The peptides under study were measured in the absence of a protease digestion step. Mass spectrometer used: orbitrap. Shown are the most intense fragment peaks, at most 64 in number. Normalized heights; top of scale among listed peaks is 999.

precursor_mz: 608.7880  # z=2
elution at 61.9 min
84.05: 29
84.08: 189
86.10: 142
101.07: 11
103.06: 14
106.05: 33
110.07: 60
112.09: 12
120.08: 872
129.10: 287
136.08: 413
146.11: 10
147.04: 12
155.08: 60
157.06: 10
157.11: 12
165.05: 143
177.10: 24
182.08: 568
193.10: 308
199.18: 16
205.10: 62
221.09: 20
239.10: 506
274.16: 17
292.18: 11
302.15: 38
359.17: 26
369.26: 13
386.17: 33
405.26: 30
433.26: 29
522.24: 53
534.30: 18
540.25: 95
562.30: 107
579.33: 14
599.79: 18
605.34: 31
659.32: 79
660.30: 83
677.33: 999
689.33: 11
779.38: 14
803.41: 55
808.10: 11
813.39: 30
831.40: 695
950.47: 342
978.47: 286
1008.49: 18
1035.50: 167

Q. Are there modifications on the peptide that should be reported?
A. The answer is no.

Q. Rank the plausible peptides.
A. RYIEDPGFGY [99%]

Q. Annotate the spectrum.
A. 84.05: immonium E-H2O, 86.10: immonium L/I, 112.09: immonium R-NH3, 120.08: immonium F, 136.08: immonium Y, 155.08: int(PG), 177.10: int(GF-CO), 182.08: y1, 205.10: int(GF), 221.09: y2-H2O, 239.10: y2, 292.18: a2, 302.15: int(PGF), 359.17: int(PGFG), 386.17: y3, 405.26: a3, 433.26: b3, 534.30: a4, 540.25: y5, 562.30: b4, 599.79: p-H2O^2, 659.32: b5-H2O, 660.30: b5-NH3, 677.33: b5, 803.41: a7, 813.39: b7-H2O, 831.40: b7, 950.47: a8, 978.47: b8, 1035.50: b9

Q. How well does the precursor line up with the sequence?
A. m/z calculated: 608.7853. Resulting error: +4.4 ppm.